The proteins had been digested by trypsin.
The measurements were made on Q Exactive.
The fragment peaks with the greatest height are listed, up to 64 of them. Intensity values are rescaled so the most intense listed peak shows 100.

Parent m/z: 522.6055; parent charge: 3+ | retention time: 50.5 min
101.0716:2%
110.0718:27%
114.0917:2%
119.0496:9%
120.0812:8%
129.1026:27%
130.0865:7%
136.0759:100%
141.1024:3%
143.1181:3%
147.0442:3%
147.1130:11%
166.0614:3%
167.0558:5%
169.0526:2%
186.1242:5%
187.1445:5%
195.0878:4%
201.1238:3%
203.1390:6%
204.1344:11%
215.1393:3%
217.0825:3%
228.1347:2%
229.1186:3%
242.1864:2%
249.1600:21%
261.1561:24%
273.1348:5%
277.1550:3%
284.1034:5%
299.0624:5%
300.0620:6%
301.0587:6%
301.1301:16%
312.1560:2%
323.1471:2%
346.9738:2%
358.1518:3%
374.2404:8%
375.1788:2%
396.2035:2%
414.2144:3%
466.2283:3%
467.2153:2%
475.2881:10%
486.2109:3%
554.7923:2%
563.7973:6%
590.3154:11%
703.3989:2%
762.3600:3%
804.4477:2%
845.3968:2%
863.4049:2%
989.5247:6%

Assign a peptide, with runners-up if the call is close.
YLYHGQTLDTLGGK
Reliability: very strong, 99%

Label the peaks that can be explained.
101.0716 imm(Q)
110.0718 imm(H)
129.1026 y1-H2O
130.0865 y1-NH3
136.0759 imm(Y)
147.1130 y1
186.1242 y2-H2O
187.1445 int. TL-CO
195.0878 int. HG
201.1238 int. LD-CO
204.1344 y2
215.1393 int. TL
217.0825 int. DT
228.1347 int. LGG
229.1186 int. LD
249.1600 a2
261.1561 y3
273.1348 int. YH-CO
277.1550 b2
301.1301 int. YH
323.1471 int. HGQ
358.1518 int. YHG
374.2404 y4
414.2144 int. LYH
475.2881 y5
486.2109 int. YHGQ
554.7923 y11-H2O²⁺
563.7973 y11²⁺
590.3154 y6
703.3989 y7
762.3600 b6
804.4477 y8
845.3968 b7-H2O
863.4049 b7
989.5247 y10

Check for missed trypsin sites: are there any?
There are none.

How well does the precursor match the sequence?
The theoretical value, m/z 522.6035, yields a relative error of +3.9 ppm.

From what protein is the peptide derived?
Transforming growth factor-beta-induced protein ig-h3 (TGFBI, F6UMQ4), residues 448 to 461.

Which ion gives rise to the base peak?
Peak m/z 136.0759 -> imm(Y): the immonium ion of tyrosine.